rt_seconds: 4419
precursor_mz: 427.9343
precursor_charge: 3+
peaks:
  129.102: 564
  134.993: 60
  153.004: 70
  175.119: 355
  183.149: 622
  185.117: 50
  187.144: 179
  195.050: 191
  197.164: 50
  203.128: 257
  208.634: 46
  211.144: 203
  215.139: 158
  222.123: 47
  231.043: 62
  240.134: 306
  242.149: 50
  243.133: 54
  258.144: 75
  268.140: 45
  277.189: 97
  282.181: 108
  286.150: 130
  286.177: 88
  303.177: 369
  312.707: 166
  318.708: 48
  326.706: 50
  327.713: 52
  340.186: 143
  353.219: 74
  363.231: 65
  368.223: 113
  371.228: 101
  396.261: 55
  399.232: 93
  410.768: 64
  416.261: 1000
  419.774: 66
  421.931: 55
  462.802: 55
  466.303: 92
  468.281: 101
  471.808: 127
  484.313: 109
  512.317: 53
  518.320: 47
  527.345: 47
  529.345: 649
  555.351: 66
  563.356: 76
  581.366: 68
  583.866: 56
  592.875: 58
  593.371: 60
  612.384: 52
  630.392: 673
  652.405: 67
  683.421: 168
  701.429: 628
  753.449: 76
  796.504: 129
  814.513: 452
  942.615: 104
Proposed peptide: PLEKLATLLQR
P(correct): 0.99
PTMs: none
Bonds covered: 10 of 10
Protein: Protein TRANSPORT INHIBITOR RESPONSE 1 (TIR1, Q570C0)
Location: 223-233
Protein's organism: Arabidopsis thaliana
Observed mass: 1280.781 Da
Residues the ladder does not order: none
Peak labels: 175.119 [y(1) +R]; 303.177 [y(2) +Q]; 416.261 [y(3) +L]; 208.634 [y(3)++]; 529.345 [y(4) +L]; 630.392 [y(5) +T]; 701.429 [y(6) +A]; 814.513 [y(7) +L]; 942.615 [y(8) +K]; 471.808 [y(8)++]; 592.875 [y(10)++ +LE]; 211.144 [b(2) +PL]; 340.186 [b(3) +E]; 468.281 [b(4) +K]; 581.366 [b(5) +L]; 652.405 [b(6) +A]; 326.706 [b(6)++]; 753.449 [b(7) +T]; 286.150 [y(2)-NH3]; 399.232 [y(3)-NH3]; 512.317 [y(4)-NH3]; 612.384 [y(5)-H2O]; 683.421 [y(6)-H2O]; 796.504 [y(7)-H2O]; 462.802 [y(8)-H2O++]; 583.866 [y(10)-H2O++]; 563.356 [b(5)-H2O]; 282.181 [b(5)-H2O++]; 368.223 [b(7)-H2O++]; 183.149 [a(2)]; 421.931 [parent-H2O+++]; 187.144 [internal TL-CO]; 215.139 [internal TL]; 240.134 [internal EK-H2O]; 242.149 [internal LQ]; 243.133 [internal LE]; 258.144 [internal EK]; 286.177 [internal LAT]; 353.219 [internal LEK-H2O]; 371.228 [internal LEK]; 484.313 [internal LEKL]; 593.371 [y(10)++ isotope]

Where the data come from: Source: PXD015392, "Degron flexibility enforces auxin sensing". The origin of the sample is Arabidopsis thaliana. In vitro reconstitution of auxin-triggered, SCF-TIR1-dependent ubiquitylation of the Arabidopsis AUX/IAA proteins IAA7 and IAA12, analysed by LC-MS to map ubiquitylated lysines. Related experiments use DSBU crosslinking mass spectrometry of TIR1-AUX/IAA complexes with and without auxin. Digestion of the proteins employed trypsin. The spectra were recorded on Q Exactive Plus.